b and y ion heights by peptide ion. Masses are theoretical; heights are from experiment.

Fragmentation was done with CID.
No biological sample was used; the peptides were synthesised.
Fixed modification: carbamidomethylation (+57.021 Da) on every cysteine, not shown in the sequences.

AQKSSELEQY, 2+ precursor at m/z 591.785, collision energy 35
(182.081 8.0) y1
(200.103 14.0) b2
(310.140 32.0) y2
(328.198 10.0) b3
(372.698 2.0) b7++
(415.230 8.0) b4
(437.219 16.0) b8++
(439.182 14.0) y3
(492.238 15.0) y8++
(501.249 100.0) b9++
(552.266 22.0) y4
(556.267 6.0) y9++
(631.305 38.0) b6
(681.309 7.0) y5
(744.389 55.0) b7
(768.341 5.0) y6
(855.373 31.0) y7
(873.431 77.0) b8
(983.468 43.0) y8
(1001.490 24.0) b9

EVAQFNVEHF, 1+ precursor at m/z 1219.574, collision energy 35
(428.214 3.0) b4
(432.188 8.0) y3
(531.256 10.0) y4
(575.282 2.0) b5
(645.299 23.0) y5
(689.325 6.0) b6
(788.394 17.0) b7
(792.367 25.0) y6
(917.436 15.0) b8
(920.426 7.0) y7
(991.463 36.0) y8
(1054.495 100.0) b9
(1090.532 10.0) y9

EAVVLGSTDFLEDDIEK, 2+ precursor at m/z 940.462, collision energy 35
(300.155 6.0) b3
(389.239 3.0) y3
(399.224 10.0) b4
(504.266 6.0) y4
(512.308 14.0) b5
(569.329 8.0) b6
(619.293 20.0) y5
(656.361 4.0) b7
(684.812 2.0) y12++
(741.354 12.0) y13++
(748.336 27.0) y6
(757.409 7.0) b8
(790.888 26.0) y14++
(840.422 10.0) y15++
(861.420 23.0) y7
(872.436 9.0) b9
(875.941 6.0) y16++
(1008.488 20.0) y8
(1019.504 8.0) b10
(1123.515 30.0) y9
(1132.589 10.0) b11
(1224.563 25.0) y10
(1261.631 11.0) b12
(1311.595 31.0) y11
(1368.617 100.0) y12
(1376.658 6.0) b13
(1481.701 38.0) y13
(1491.685 3.0) b14
(1580.769 10.0) y14
(1604.769 6.0) b15
(1733.812 7.0) b16
(1750.875 1.0) y16

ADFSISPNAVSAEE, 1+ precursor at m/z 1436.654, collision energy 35
(534.241 2.0) y5
(605.278 2.0) y6
(621.288 3.0) b6
(718.341 1.0) b7
(719.321 2.0) y7
(816.373 95.0) y8
(832.384 3.0) b8
(903.421 100.0) b9
(1002.489 54.0) b10
(1016.490 9.0) y10
(1089.521 21.0) b11
(1103.521 16.0) y11
(1160.558 26.0) b12
(1250.590 15.0) y12
(1289.601 47.0) b13
(1365.617 1.0) y13

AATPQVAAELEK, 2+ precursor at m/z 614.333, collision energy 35
(244.129 5.0) b3
(389.239 2.0) y3
(492.772 100.0) y9++
(518.282 3.0) y4
(543.295 42.0) y10++
(568.309 4.0) b6
(589.319 4.0) y5
(639.346 2.0) b7
(660.356 8.0) y6
(710.383 2.0) b8
(759.425 4.0) y7
(839.426 1.0) b9
(887.483 3.0) y8
(952.510 1.0) b10
(984.536 25.0) y9
(1081.552 2.0) b11
(1085.584 2.0) y10

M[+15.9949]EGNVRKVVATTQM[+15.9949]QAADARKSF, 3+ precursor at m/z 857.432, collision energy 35
(515.279 7.1) b9++
(608.352 100.0) y5
(685.330 7.1) y12++
(703.319 14.3) b6
(715.875 14.3) b13++
(723.378 14.3) y6
(735.854 14.3) y13++
(771.372 14.3) y14++
(789.392 14.3) b14++
(794.416 28.6) y7
(831.414 14.3) b7
(865.453 21.4) y8
(981.972 71.4) b18++
(993.511 21.4) y9
(1029.551 7.1) b9
(1095.541 14.3) b20++
(1100.588 14.3) b10
(1140.547 14.3) y10
(1268.605 7.1) y11

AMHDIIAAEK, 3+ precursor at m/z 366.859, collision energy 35
(147.113 4.1) y1
(209.618 13.3) y4++
(228.089 3.1) b4++
(266.160 7.1) y5++
(276.155 4.1) y2
(284.631 4.1) b5++
(322.703 2.0) y6++
(340.144 3.1) b3
(341.173 40.8) b6++
(347.193 19.4) y3
(376.692 3.1) b7++
(412.210 2.0) b8++
(418.230 100.0) y4
(448.745 4.1) y8++
(455.171 6.1) b4
(476.731 2.0) b9++
(514.266 6.1) y9++
(531.314 7.1) y5
(568.255 22.4) b5
(681.339 7.1) b6

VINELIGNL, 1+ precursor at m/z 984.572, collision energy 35
(303.166 1.0) y3
(327.203 3.0) b3
(416.250 4.0) y4
(456.245 11.0) b4
(529.334 7.0) y5
(569.329 66.0) b5
(658.377 4.0) y6
(682.413 100.0) b6
(739.435 23.0) b7
(772.420 11.0) y7
(853.478 71.0) b8

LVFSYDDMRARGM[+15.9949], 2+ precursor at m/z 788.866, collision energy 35
(360.228 15.0) b3
(369.181 37.5) y6++
(379.176 7.5) y3
(426.694 47.5) y7++
(447.260 10.0) b4
(450.213 15.0) y4
(484.208 5.0) y8++
(564.263 7.5) b9++
(565.740 5.0) y9++
(599.782 2.5) b10++
(606.314 7.5) y5
(609.255 17.5) y10++
(610.324 10.0) b5
(677.832 50.0) b11++
(682.790 20.0) y11++
(706.343 52.5) b12++
(725.350 47.5) b6
(732.324 12.5) y12++
(737.355 100.0) y6
(840.377 47.5) b7
(852.381 35.0) y7
(967.408 5.0) y8
(1127.519 20.0) b9
(1198.556 5.0) b10
(1411.679 7.5) b12

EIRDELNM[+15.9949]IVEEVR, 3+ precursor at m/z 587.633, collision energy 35
(175.119 2.0) y1
(243.134 2.0) b2
(274.187 7.0) y2
(316.174 5.0) y5++
(372.716 3.0) y6++
(403.230 11.0) y3
(435.719 3.0) b7++
(446.234 16.0) y7++
(503.255 9.0) y8++
(509.237 63.0) b8++
(514.262 4.0) b4
(532.273 58.0) y4
(559.797 13.0) y9++
(565.779 36.0) b9++
(615.313 27.0) b10++
(631.341 100.0) y5
(643.305 2.0) b5
(679.835 7.0) b11++
(744.425 43.0) y6
(756.389 8.0) b6
(759.883 4.0) y12++
(793.890 9.0) b13++
(870.432 6.0) b7
(891.460 4.0) y7
(1017.467 8.0) b8
(1130.551 3.0) b9

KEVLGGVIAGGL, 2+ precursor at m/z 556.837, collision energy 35
(189.123 16.0) y2
(246.145 23.0) y3
(258.145 5.0) b2
(317.182 42.0) y4
(357.213 23.0) b3
(430.266 59.0) y5
(434.269 8.0) b9++
(462.779 4.0) b10++
(470.297 45.0) b4
(491.290 27.0) b11++
(527.319 10.0) b5
(529.334 7.0) y6
(584.340 9.0) b6
(586.356 6.0) y7
(643.377 45.0) y8
(683.409 72.0) b7
(756.461 34.0) y9
(796.493 100.0) b8
(855.530 4.0) y10
(867.530 83.0) b9
(924.551 38.0) b10
(981.573 33.0) b11

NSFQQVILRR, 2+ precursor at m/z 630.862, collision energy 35
(202.082 9.4) b2
(328.732 3.1) y5++
(331.220 21.9) y2
(349.151 37.5) b3
(392.761 6.2) y6++
(444.304 12.5) y3
(456.791 12.5) y7++
(477.209 12.5) b4
(530.325 25.0) y8++
(543.806 9.4) b9++
(557.388 25.0) y4
(573.841 34.4) y9++
(605.268 18.8) b5
(656.457 12.5) y5
(704.336 15.6) b6
(784.515 12.5) y6
(817.420 15.6) b7
(912.574 9.4) y7
(930.504 6.2) b8
(1059.642 6.2) y8
(1086.605 100.0) b9

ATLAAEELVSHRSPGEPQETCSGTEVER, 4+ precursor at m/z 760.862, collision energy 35
(304.162 3.6) y2
(357.213 3.6) b4
(389.190 2.4) y7++
(403.230 9.5) y3
(455.909 4.8) b13+++
(469.206 7.1) y8++
(488.260 1.2) b14+++
(519.730 11.9) y9++
(532.273 15.5) y4
(557.293 3.6) b6
(582.632 4.8) b17+++
(584.251 3.6) y10++
(625.318 13.1) b18+++
(633.320 13.1) y5
(639.844 4.8) b12++
(648.280 1.2) y11++
(668.332 44.0) b19+++
(683.360 14.3) b13++
(686.336 14.3) b7
(690.342 33.3) y6
(696.807 9.5) y12++
(702.015 88.1) b20+++
(714.987 3.6) y19+++
(731.886 6.0) b14++
(748.010 23.8) y20+++
(777.374 41.7) y7
(784.369 6.0) b22+++
(785.705 4.8) y21+++
(789.839 3.6) y14++
(803.376 4.8) b23+++
(824.918 100.0) b16++
(828.719 4.8) y22+++
(837.059 11.9) b24+++
(838.365 4.8) y15++
(871.733 2.4) y23+++
(873.444 7.1) b17++
(880.073 7.1) b25+++
(881.881 2.4) y16++
(895.412 2.4) y24+++
(898.488 3.6) b9
(913.096 22.6) b26+++
(919.091 14.3) y25+++
(937.404 65.5) y8
(956.110 35.7) b27+++
(959.932 1.2) y17++
(985.520 1.2) b10
(990.468 2.4) y27+++
(1001.995 73.8) b19++
(1038.452 6.0) y9
(1052.519 34.5) b20++
(1132.534 14.3) b21++
(1167.495 2.4) y10
(1176.050 1.2) b22++
(1178.053 1.2) y21++
(1204.561 3.6) b23++
(1295.553 2.4) y11
(1319.606 3.6) b25++

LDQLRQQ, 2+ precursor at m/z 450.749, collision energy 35
(147.076 22.0) y1
(229.118 43.0) b2
(275.135 19.0) y2
(336.693 92.0) y5++
(357.177 59.0) b3
(377.714 12.0) b6++
(394.206 27.0) y6++
(431.236 100.0) y3
(470.261 44.0) b4
(544.320 77.0) y4
(626.362 55.0) b5
(672.379 75.0) y5
(754.421 55.0) b6
(787.406 20.0) y6